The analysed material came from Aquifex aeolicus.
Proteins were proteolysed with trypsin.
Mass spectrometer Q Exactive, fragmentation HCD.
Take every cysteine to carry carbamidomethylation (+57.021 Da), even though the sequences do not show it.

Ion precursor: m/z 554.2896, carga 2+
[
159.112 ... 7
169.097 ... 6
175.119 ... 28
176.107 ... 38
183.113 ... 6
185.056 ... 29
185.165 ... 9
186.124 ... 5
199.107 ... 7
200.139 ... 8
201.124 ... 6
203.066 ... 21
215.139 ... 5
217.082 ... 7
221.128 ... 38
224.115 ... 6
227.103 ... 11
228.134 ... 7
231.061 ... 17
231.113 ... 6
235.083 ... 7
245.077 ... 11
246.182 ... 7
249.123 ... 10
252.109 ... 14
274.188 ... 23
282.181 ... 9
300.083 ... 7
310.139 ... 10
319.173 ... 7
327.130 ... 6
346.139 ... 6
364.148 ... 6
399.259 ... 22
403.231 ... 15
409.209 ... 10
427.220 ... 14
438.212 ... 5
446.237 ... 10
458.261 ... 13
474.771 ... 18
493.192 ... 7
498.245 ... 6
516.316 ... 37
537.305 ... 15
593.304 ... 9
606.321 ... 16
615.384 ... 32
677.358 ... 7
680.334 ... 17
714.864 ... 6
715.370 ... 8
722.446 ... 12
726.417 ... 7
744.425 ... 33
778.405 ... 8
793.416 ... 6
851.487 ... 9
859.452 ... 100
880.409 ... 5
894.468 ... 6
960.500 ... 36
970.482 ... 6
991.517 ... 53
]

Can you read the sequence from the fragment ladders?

The precursor is at m/z 554.2896, its charge is 2+, and its neutral mass is 1106.565 Da.

y series from the C-terminal end, starting value H2O + H+ (19.018):
y1 175.119: +156.101 = R
y2 274.188: +99.069 = V
y3 403.231: +129.043 = E
y4 516.316: +113.085 = L/I
y5 615.384: +99.068 = V
y6 744.425: +129.041 = E
y7 859.452: +115.027 = D
y8 960.500: +101.048 = T
Last y -> MH+ (whole peptide): 147.07 = F

Reading from the N-terminal end, the b series starts at a proton (1.007):
b2 249.123: +248.116 = a gap, perhaps F + T
b3 364.148: +115.025 = D
b4 493.192: +129.044 = E

Spectrum assigned to FTDEVIEVR (calc. 1106.561 Da). The masses do not tell L from I, so that choice is not read from the ladders.

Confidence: 0.99
Peaks accounted for: 859.45 y7+; 221.13 a2+; 516.32 y4+; 960.50 y8+; 744.43 y6+; 615.38 y5+; 175.12 y1+; 274.19 y2+; 403.23 y3+; 245.08 DE internal; 249.12 b2+; 217.08 TD internal; 493.19 b4+; 726.42 y6-H2O+; 231.11 b2-H2O+; 364.15 b3+; 346.14 b3-H2O+